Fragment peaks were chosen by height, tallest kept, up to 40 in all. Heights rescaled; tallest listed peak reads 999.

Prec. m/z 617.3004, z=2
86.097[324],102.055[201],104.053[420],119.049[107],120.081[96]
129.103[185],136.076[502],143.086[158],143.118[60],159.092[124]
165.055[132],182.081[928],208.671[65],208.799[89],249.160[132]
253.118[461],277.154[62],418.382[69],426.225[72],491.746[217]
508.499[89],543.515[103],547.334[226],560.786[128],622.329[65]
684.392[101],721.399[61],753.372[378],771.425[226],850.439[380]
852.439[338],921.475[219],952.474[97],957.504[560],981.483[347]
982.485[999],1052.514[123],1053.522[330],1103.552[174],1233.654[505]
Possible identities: {"MPVRGPDVEAY": 0.90}
Modifications: none | Theoretical neutral mass: 1232.5860 Da | Mass error: +0.2 ppm | Bonds covered: 4 of 10 | From protein: Transmembrane protein 9B (TMEM9B, Q9NQ34) | Protein's organism: Homo sapiens | Precursor neutral mass: 1232.586 Da
Labelled peaks:
- 102.055: imm E
- 104.053: imm M
- 136.076: imm Y
- 182.081: y1
- 253.118: y2
- 622.329: internal PVRGPD
- 753.372: b7
- 852.439: b8
- 981.483: b9
- 1052.514: b10
Probably co-isolated: LYWSHPRKF (2+, m/z 617.33): b2 277.154, y4 547.334, y5 684.392, y6 771.425, y7 957.504

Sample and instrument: Taxon: Homo sapiens. Sample conditions: material: lung tumor tissue; clinical group: non-small cell lung carcinoma; extract: MHC class I immunoprecipitation (W6/32), eluted peptides. No protease step here; the peptides were measured undigested. Note that the instrument was orbitrap.